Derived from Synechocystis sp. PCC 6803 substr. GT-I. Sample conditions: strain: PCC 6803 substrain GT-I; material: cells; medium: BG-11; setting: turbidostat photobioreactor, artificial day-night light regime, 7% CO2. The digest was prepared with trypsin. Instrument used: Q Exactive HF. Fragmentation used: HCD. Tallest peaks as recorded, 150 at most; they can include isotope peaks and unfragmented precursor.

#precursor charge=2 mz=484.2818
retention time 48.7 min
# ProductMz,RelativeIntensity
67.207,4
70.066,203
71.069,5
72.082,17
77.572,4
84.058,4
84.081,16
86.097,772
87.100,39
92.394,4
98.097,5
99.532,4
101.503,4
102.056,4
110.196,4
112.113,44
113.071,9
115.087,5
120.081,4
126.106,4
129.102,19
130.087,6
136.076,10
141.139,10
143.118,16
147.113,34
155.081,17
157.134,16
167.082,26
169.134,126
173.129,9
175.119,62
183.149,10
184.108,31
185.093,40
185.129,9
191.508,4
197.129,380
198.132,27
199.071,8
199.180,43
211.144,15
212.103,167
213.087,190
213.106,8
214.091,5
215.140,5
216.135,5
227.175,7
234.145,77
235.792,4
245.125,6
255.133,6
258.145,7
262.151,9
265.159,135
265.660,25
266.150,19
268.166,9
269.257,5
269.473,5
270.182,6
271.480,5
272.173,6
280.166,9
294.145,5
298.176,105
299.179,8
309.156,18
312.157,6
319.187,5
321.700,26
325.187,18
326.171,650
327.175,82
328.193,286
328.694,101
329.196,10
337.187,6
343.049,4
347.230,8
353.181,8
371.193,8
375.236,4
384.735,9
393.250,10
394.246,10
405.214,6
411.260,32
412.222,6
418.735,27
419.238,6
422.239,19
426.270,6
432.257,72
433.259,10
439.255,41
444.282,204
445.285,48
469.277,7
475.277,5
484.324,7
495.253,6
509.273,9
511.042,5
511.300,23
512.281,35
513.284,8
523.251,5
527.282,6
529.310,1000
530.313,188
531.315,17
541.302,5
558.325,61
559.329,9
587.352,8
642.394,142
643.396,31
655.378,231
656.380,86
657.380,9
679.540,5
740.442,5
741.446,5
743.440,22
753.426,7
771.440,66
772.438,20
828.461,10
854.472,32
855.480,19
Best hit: (+26)-LGELPGLSR (0.80); alternatively anything else (0.20)
Fragment ions: y5 = 529.310, L/I immonium = 86.097, b3 = 326.171, b2 = 197.129, P immonium = 70.066, y5 13C = 530.313, y6 = 642.394, y5 2+ = 265.159, a2 = 169.134, a3 = 298.176, b3 13C = 327.175, y4 = 432.257, y7 = 771.440, y1 = 175.119, a1 = 112.113, b4 = 439.255, L/I immonium 13C = 87.100, y5-NH3 = 512.281, a4 = 411.260, y6 13C = 643.396, b2 13C = 198.132, y6 2+ = 321.700, y5 2+ 13C = 265.660, y5-H2O = 511.300, y7 13C = 772.438, internal-PG = 155.081, y5 13C2 = 531.315, internal-LP = 211.144, internal-LP-CO = 183.149, y8 = 828.461, y4 13C = 433.259, y2 = 262.151, internal-LPG = 268.166, y5-NH3 13C = 513.284, a3 13C = 299.179, y7-H2O = 753.426, internal-GLS = 258.145, y2-NH3 = 245.125, P immonium 13C = 71.069, parent-H2O 2+ = 475.277, E immonium = 102.056, y3 = 375.236